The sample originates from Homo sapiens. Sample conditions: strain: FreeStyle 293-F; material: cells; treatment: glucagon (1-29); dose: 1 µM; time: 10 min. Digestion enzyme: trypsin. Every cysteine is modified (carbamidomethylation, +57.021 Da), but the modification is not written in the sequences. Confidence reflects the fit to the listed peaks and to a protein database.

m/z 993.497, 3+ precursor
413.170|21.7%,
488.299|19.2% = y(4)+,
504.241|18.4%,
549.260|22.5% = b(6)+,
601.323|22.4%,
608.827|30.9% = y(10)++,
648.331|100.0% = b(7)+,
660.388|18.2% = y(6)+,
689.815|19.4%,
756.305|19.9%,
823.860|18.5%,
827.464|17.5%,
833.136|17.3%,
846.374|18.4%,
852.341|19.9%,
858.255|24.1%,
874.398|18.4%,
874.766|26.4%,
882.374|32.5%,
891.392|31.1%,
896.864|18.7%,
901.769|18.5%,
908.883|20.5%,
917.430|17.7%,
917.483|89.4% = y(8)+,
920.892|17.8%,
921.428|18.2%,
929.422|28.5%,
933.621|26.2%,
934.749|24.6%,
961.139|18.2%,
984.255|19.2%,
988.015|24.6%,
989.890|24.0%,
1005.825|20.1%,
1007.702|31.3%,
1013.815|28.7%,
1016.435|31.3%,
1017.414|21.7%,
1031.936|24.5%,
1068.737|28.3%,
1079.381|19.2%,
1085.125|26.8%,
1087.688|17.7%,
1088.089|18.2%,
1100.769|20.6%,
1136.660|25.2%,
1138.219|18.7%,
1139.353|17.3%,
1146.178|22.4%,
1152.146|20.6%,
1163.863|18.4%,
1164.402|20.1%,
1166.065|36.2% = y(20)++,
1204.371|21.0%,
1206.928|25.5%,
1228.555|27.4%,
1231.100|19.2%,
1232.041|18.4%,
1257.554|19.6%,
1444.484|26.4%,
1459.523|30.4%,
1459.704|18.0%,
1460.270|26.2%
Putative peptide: VFSGSAVPAPEEESFEVWLEQATEIVK
Estimated confidence: 60%
Not ruled out: another sequence or form (confidence 40%)
Observed mass: 2977.469 Da